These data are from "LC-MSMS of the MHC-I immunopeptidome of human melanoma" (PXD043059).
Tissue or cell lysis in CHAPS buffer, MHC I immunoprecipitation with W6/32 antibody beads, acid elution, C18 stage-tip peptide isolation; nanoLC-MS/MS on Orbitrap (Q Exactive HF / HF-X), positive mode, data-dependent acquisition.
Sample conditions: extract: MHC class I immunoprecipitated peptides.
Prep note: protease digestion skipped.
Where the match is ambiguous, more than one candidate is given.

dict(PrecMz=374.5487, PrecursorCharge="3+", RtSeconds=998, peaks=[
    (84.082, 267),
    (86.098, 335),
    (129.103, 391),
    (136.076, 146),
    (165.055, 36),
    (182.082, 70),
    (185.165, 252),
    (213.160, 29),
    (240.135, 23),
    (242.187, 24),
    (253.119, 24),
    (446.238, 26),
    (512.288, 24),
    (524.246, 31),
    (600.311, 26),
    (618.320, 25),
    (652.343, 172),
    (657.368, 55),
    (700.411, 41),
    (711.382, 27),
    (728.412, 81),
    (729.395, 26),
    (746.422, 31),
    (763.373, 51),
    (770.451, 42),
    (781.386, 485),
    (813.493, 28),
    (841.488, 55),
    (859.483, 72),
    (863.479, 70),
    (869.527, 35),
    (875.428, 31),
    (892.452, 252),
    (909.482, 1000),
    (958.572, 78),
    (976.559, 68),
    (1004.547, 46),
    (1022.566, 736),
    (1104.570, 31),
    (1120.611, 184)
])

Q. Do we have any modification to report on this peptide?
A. No, there is none to report.

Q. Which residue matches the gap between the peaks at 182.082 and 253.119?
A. Gap: 71.037 | Match: alanine (A) | Residue mass: 71.037

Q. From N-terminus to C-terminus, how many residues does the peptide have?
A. 9 residues.

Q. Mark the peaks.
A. y1 +Y (182.082), y2 +A (253.119), y4 +RD (524.246), y5 +K (652.343), y6 +E (781.386), y7 +K (909.482), y8 +I (1022.566), b2 +VI (213.160), b7 (869.527), y6-H2O (763.373), y7-NH3 (892.452), y7-H2O^2+ (446.238), y8-H2O (1004.547), a2 (185.165), int IK (242.187), imm(K-NH3) (84.082), imm(L/I) (86.098), imm(Y) (136.076)

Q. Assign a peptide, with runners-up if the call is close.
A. VIKEKRDAY
Confidence: 0.99